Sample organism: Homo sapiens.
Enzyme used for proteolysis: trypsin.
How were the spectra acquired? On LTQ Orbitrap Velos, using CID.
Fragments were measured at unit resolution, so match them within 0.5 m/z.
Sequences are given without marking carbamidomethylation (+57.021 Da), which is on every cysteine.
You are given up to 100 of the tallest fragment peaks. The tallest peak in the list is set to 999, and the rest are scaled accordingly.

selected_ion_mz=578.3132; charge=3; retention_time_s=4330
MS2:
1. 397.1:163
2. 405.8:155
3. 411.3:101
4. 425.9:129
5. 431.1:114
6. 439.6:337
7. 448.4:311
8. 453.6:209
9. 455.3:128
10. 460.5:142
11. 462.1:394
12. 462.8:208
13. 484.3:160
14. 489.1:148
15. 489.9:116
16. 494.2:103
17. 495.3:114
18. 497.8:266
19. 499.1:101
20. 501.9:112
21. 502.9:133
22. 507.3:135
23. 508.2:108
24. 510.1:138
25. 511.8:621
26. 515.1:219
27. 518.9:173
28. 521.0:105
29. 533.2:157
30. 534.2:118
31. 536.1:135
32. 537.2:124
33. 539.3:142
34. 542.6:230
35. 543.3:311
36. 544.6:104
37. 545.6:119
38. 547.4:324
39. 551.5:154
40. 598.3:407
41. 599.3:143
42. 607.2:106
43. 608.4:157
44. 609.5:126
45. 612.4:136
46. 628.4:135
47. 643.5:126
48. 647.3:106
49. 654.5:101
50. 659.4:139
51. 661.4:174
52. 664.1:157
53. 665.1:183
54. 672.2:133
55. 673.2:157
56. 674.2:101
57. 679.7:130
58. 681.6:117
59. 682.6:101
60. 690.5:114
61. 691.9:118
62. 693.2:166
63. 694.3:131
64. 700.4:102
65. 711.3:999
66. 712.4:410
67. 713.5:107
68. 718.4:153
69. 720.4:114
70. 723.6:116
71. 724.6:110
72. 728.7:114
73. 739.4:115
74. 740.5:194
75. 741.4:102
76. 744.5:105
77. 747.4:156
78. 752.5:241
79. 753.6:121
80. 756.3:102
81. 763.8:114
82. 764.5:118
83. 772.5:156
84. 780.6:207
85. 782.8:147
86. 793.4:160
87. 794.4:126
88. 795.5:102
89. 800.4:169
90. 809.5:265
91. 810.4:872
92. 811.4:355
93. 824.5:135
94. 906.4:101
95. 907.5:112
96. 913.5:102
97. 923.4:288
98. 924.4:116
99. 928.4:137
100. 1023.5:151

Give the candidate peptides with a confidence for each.
SK[Label:13C(6)15N(2)]HGDNYLVLNLSEK[Label:13C(6)15N(2)], 99%

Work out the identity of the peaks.
y6 711.3 | y7 810.4 | b9^2+ 511.8 | y6 isotope 712.4 | y5 598.3 | b8^2+ or y8^2+ 462.1 | y7 isotope 811.4 | b8 or y8 923.4 | y4 484.3 | b5 533.2 | y7^2+ or b7^2+ 405.8 | y5 isotope 599.3 | b6 647.3

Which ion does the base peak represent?
Peak m/z 711.3 -> y6: the last 6 residues (LNLSEK), charge 1+.

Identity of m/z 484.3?
m/z 484.3 is due to y4, that is, the last 4 residues (LSEK), charge 1+.